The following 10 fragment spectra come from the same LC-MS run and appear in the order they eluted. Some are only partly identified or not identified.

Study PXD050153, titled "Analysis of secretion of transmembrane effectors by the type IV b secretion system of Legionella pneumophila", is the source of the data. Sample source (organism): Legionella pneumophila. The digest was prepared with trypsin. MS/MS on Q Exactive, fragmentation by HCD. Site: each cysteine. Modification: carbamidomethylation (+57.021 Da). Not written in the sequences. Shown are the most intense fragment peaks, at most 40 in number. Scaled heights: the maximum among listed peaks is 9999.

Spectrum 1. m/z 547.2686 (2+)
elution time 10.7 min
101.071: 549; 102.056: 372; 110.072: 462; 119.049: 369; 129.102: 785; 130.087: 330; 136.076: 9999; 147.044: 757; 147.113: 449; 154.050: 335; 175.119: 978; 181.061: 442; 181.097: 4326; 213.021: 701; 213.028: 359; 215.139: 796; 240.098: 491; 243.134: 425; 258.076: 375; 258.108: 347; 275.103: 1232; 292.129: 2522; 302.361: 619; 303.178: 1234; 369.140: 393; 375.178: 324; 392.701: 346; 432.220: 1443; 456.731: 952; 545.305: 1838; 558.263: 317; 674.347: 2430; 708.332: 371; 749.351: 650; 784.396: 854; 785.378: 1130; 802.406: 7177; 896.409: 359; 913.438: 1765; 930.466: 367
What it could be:
#1 YQQEIQ[Deamidated]QR | very likely
Assignments: 101.071 imm. Q; 102.056 imm. E; 136.076 imm. Y; 175.119 y1; 215.139 int. EI-CO; 240.098 int. QE-H2O; 243.134 int. EI; 258.108 int. QE; 275.103 b2-NH3; 292.129 b2; 303.178 y2; 392.701 y6-H2O²⁺; 432.220 y3; 456.731 y7-H2O²⁺; 545.305 y4; 674.347 y5; 784.396 y6-H2O; 785.378 y6-NH3; 802.406 y6; 913.438 y7-NH3; 930.466 y7

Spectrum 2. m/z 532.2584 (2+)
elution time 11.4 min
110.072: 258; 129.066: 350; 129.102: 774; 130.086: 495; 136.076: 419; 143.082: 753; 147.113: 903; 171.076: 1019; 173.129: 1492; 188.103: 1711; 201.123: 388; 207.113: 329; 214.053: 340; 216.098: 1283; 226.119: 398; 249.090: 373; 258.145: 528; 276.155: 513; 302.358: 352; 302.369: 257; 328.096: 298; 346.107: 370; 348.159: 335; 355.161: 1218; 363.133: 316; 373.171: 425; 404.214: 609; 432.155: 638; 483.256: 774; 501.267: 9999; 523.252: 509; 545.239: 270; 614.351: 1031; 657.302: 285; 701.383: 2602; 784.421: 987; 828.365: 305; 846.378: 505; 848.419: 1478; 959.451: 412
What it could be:
#1 NTM[Oxidation]SIPGAEK | near certain
Assignments: 129.066 int. GA; 129.102 y1-H2O; 130.086 y1-NH3; 147.113 y1; 173.129 int. SI-CO; 188.103 a2; 201.123 int. SI; 216.098 b2; 226.119 int. PGA; 249.090 int. TM[Oxidation]; 258.145 y2-H2O; 276.155 y2; 346.107 b3-NH3; 348.159 int. M[Oxidation]SI; 355.161 int. PGAE; 363.133 b3; 404.214 y4; 432.155 b4-H2O; 483.256 y5-H2O; 501.267 y5; 523.252 p-H2O²⁺; 545.239 b5-H2O; 614.351 y6; 701.383 y7; 784.421 y8-CH4SO; 848.419 y8

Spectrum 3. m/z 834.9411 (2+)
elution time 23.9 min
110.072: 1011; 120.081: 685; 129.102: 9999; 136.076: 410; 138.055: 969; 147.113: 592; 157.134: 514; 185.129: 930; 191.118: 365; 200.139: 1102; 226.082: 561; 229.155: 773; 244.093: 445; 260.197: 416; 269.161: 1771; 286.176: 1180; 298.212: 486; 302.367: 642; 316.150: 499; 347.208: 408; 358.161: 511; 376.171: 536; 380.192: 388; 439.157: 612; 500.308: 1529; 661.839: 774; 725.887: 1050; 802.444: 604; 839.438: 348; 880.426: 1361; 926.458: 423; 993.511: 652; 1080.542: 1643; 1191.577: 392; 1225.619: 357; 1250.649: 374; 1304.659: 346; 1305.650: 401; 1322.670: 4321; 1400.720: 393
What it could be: none found

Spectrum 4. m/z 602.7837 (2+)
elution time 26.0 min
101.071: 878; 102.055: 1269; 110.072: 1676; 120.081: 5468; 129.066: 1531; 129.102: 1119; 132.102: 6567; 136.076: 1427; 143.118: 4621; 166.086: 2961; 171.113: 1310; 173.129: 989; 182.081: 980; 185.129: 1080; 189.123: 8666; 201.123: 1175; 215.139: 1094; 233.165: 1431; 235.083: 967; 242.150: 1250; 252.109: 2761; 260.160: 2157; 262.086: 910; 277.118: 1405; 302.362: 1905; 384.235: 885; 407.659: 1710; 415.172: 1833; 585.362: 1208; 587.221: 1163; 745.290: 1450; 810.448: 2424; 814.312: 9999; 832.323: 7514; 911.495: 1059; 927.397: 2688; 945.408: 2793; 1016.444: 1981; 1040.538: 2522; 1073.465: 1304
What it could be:
#1 NHYGDTGSLAGL | near certain
Assignments: 101.071 int. AG-CO; 110.072 imm. H; 129.066 int. AG; 132.102 y1; 136.076 imm. Y; 171.113 y2-H2O; 173.129 int. SL-CO; 185.129 int. LA; 189.123 y2; 201.123 int. SL; 235.083 b2-NH3; 242.150 y3-H2O; 252.109 b2; 260.160 y3; 407.659 b8-H2O²⁺; 415.172 b3; 587.221 b5; 745.290 b7; 814.312 b8-H2O; 832.323 b8; 927.397 b9-H2O; 945.408 b9; 1016.444 b10; 1073.465 b11

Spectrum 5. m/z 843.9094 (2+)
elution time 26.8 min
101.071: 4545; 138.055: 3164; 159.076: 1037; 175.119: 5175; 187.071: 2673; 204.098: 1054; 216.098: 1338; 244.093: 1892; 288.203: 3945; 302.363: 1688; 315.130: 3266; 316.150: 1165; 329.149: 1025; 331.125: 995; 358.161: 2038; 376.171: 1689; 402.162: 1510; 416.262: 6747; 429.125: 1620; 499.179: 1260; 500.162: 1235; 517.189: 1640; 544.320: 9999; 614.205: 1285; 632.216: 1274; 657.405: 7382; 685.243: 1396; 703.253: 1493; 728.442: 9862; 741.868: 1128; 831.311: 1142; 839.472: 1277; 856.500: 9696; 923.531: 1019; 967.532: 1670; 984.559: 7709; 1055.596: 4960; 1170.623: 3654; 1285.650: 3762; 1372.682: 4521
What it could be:
#1 ADQSDDAQQALQQLR | near certain
Assignments: 101.071 imm. Q; 159.076 a2; 175.119 y1; 187.071 b2; 216.098 int. QS; 244.093 int. DQ; 288.203 y2; 315.130 b3; 331.125 int. DQS; 402.162 b4; 416.262 y3; 499.179 b5-H2O; 500.162 b5-NH3; 517.189 b5; 544.320 y4; 614.205 b6-H2O; 632.216 b6; 657.405 y5; 685.243 b7-H2O; 703.253 b7; 728.442 y6; 741.868 y13-H2O²⁺; 831.311 b8; 839.472 y7-NH3; 856.500 y7; 967.532 y8-NH3; 984.559 y8; 1055.596 y9; 1170.623 y10; 1285.650 y11; 1372.682 y12

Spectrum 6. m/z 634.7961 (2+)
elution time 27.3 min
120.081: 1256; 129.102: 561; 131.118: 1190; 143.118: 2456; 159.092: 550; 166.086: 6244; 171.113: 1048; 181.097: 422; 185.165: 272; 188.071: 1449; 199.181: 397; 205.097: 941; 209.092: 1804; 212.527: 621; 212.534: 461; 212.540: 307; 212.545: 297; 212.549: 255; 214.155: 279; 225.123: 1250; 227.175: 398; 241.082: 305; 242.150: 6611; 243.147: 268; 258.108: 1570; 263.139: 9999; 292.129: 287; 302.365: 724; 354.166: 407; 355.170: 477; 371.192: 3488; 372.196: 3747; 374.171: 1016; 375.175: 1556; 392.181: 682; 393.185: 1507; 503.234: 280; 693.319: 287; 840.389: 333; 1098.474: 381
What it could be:
#1 AVEEFKN[Deamidated]TGSW | likely
Assignments: 120.081 imm. F; 143.118 a2; 159.092 imm. W; 171.113 b2; 205.097 y1; 292.129 y2; 693.319 y6; 840.389 y7; 1098.474 y9

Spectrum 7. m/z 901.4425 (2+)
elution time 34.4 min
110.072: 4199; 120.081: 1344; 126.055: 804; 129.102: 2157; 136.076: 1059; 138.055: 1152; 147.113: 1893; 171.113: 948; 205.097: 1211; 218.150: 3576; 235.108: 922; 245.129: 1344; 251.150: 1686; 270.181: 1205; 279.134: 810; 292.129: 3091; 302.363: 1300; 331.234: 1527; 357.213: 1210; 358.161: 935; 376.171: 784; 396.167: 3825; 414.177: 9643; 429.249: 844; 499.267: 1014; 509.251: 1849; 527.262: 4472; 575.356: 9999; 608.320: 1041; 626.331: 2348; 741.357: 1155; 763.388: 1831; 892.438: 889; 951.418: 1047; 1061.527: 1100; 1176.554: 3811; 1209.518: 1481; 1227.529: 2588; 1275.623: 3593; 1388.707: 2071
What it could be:
#1 EFHLVDQENDPFIAK | near certain
Assignments: 110.072 imm. H; 120.081 imm. F; 129.102 y1-H2O; 147.113 y1; 218.150 y2; 245.129 int. PF; 251.150 int. HL; 331.234 y3; 396.167 b3-H2O; 414.177 b3; 429.249 int. PFIA; 499.267 a4; 509.251 b4-H2O; 527.262 b4; 575.356 y5; 608.320 b5-H2O; 626.331 b5; 741.357 b6; 763.388 y13²⁺; 892.438 p-H2O²⁺; 1061.527 y9; 1176.554 y10; 1209.518 b10-H2O; 1227.529 b10; 1275.623 y11; 1388.707 y12

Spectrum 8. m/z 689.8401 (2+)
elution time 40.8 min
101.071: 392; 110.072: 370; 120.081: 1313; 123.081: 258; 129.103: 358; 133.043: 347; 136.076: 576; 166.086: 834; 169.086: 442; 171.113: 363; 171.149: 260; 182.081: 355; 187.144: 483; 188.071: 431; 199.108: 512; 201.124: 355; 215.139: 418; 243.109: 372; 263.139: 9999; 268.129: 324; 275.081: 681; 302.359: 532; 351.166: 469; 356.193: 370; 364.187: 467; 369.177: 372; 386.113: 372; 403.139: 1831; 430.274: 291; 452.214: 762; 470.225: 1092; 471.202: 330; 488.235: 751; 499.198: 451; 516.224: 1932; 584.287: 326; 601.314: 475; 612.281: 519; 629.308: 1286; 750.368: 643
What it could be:
#1 CNQLLPTSTTPF | near certain
Assignments: 101.071 imm. Q; 120.081 imm. F; 133.043 a1; 166.086 y1; 171.113 int. PT-CO; 199.108 int. PT; 243.109 int. NQ; 263.139 y2; 275.081 b2; 356.193 int. NQL; 364.187 y3; 386.113 b3-NH3; 403.139 b3; 488.235 int. PTSTT; 499.198 b4-NH3; 516.224 b4; 601.314 a5; 612.281 b5-NH3; 629.308 b5; 750.368 y7

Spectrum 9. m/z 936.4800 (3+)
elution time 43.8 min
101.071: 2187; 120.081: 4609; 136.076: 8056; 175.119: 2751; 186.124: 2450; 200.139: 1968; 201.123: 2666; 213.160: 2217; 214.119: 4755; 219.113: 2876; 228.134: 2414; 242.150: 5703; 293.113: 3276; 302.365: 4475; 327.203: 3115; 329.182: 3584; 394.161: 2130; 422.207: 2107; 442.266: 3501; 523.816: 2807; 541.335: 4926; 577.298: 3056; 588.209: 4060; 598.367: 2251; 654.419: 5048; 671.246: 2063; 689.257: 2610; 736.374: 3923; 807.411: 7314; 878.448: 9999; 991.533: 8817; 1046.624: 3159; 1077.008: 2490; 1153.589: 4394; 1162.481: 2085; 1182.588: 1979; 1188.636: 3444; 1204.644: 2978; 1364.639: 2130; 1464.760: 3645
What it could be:
#1 IVSLQIPCSQDTPYGGVIAANQATFR isolated at M+1 | very likely
Assignments: 101.071 imm. Q; 120.081 imm. F; 136.076 imm. Y; 175.119 y1; 201.123 int. SL; 213.160 b2; 214.119 int. GGV; 242.150 int. LQ; 327.203 int. GGVI; 329.182 int. SLQ; 442.266 int. SLQI; 541.335 b5; 588.209 int. PCSQD; 654.419 b6; 689.257 int. PCSQDT; 736.374 y6; 807.411 y7; 878.448 y8; 991.533 y9; 1077.008 y20²⁺; 1204.644 y12; 1464.760 y14

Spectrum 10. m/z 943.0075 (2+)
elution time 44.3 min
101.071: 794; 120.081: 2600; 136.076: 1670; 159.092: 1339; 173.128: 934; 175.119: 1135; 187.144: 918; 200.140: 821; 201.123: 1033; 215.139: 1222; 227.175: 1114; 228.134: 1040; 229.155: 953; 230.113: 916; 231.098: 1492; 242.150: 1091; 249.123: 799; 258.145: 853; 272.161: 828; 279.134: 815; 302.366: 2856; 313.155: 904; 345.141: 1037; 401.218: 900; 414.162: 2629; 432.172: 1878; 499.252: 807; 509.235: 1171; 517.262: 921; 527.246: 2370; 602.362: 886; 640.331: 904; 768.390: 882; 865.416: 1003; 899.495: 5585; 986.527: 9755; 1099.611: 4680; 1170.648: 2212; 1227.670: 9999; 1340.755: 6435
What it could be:
#1 TQ[Deamidated]NSILGAISPAELNSIR | very likely
#2 TQN[Deamidated]SILGAISPAELNSIR | long shot
Positional isomers that this scan does not fully resolve.
Assignments, taking the likeliest candidate: 173.128 int. SI-CO; 175.119 y1; 200.140 int. LN-CO; 201.123 int. SI; 227.175 int. IL; 228.134 int. LN; 231.098 b2; 242.150 int. LGA; 272.161 int. AIS; 345.141 b3; 414.162 b4-H2O; 432.172 b4; 527.246 b5-H2O; 602.362 y5; 640.331 b6-H2O; 768.390 b8-H2O; 1099.611 y10; 1170.648 y11; 1227.670 y12; 1340.755 y13